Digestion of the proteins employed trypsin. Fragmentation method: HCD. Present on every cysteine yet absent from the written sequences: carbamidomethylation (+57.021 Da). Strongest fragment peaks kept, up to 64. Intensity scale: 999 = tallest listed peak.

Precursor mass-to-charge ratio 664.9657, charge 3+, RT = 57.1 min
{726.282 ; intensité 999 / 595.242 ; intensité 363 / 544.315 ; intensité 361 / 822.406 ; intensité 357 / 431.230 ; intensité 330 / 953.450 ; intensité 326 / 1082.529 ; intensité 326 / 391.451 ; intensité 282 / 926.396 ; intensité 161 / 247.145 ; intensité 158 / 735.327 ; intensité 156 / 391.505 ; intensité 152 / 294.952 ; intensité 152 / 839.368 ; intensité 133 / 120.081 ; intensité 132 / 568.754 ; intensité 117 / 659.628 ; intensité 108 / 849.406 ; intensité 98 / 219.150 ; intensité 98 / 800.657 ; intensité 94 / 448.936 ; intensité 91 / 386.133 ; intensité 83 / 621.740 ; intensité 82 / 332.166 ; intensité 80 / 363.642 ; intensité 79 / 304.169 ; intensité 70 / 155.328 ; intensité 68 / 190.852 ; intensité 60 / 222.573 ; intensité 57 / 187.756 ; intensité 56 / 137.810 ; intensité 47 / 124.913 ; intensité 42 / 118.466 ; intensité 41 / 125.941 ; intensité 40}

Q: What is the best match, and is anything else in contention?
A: SPFVIYDMNSLMM[Oxidation]GEDK, 0.98

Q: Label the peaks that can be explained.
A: 726.282 (y6) | 595.242 (y5) | 544.315 (b5) | 822.406 (b7) | 431.230 (b4) | 953.450 (b8) | 926.396 (y8) | 247.145 (int. FV) | 839.368 (y7) | 120.081 (immonium F) | 219.150 (int. FV-CO) | 332.166 (b3) | 363.642 (y6++) | 304.169 (a3)

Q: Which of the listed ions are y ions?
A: y5, y6, y7 and y8.

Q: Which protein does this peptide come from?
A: Peroxisome proliferator-activated receptor gamma (PPARG, P37231), residues 273 to 289.

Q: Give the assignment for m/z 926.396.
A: What appears at m/z 926.396 is y8, namely the last 8 residues (SLMMGEDK), charge 1+.